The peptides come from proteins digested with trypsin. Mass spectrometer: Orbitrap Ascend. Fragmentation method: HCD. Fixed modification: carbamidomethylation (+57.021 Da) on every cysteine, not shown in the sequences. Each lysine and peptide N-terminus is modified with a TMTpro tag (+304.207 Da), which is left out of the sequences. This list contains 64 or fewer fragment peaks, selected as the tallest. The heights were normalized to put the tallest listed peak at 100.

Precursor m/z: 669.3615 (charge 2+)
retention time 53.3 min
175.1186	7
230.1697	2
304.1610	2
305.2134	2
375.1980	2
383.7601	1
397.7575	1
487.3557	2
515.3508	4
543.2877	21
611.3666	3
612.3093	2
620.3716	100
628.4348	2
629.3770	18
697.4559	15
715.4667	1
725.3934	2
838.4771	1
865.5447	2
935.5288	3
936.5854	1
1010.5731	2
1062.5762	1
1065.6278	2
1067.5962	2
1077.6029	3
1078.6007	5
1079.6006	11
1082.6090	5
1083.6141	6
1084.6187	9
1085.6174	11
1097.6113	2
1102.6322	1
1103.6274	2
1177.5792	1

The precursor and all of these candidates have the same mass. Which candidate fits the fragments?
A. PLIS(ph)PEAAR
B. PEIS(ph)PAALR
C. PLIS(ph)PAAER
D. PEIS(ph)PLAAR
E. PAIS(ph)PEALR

C fits best.

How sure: 0.99
Ions assigned: 620.3716 [parent-H3PO4(2+)], 543.2877 [y5], 697.4559 [b4-H3PO4], 175.1186 [y1], 515.3508 [b2], 305.2134 [intact tag], 1065.6278 [b8-H3PO4], 628.4348 [b3], 725.3934 [y7-H3PO4], 487.3557 [a2], 865.5447 [b6-H3PO4], 304.1610 [y2], 375.1980 [y3], 612.3093 [y6-H3PO4], 936.5854 [b7-H3PO4], 838.4771 [y8-H3PO4]